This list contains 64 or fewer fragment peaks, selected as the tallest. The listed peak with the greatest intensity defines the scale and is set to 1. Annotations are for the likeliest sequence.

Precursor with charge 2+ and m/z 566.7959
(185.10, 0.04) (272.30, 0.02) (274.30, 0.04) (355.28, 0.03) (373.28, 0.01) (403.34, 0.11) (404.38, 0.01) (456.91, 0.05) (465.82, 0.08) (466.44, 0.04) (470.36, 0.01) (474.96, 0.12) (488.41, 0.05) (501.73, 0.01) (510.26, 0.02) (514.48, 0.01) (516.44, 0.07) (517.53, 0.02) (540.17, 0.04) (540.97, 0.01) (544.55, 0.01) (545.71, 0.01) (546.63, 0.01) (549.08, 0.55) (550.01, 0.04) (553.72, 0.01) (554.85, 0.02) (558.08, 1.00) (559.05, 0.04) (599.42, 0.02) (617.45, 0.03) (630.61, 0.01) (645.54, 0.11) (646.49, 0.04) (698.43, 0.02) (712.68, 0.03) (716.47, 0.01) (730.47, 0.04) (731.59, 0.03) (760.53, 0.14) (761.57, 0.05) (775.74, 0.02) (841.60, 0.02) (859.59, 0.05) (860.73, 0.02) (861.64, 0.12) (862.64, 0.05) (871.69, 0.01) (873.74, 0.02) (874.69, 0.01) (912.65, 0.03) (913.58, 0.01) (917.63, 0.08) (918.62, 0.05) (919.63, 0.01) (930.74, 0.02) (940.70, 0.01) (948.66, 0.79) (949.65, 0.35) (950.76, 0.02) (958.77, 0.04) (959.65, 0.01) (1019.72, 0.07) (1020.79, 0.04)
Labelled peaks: 274.30 y2 +VR, 403.34 y3 +E, 516.44 y4 +I, 645.54 y5 +E, 760.53 y6 +D, 861.64 y7 +T, 948.66 y8 +S, 474.96 y8^2+, 1019.72 y9 +A, 272.30 b3 +IAS, 488.41 b5 +TD, 617.45 b6 +E, 730.47 b7 +I, 859.59 b8 +E, 958.77 b9 +V, 355.28 b4-H2O, 841.60 b8-H2O, 558.08 precursor-H2O^2+, 404.38 y3 isotope, 517.53 y4 isotope, 646.49 y5 isotope, 761.57 y6 isotope, 860.73 b8 isotope, 862.64 y7 isotope, 949.65 y8 isotope, 959.65 b9 isotope, 1020.79 y9 isotope
Putative IDs:
1. IASTDEIEVR (prob. 99%)
Mods: none | Molecular formula: C47H81N13O19 | Error: +0.1 ppm | Share of listed intensity explained: 70% | Bonds covered: 9 of 9 | Measured neutral mass: 1131.577 Da | Order taken from the database: none

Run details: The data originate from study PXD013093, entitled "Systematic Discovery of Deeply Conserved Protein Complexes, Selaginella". Organism of origin: Selaginella moellendorffii. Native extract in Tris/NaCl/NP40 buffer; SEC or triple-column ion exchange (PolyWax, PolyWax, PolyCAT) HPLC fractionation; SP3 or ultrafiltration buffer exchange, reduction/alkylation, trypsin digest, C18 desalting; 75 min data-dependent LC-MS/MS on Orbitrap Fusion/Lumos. The sample: run type: fraction series; material: green tissue; extract: native protein extract, size exclusion chromatography; fraction: SEC fraction 26. For digestion, trypsin was used. Data were collected on Orbitrap Fusion Lumos. MS2 resolution: low (0.5 m/z tolerance).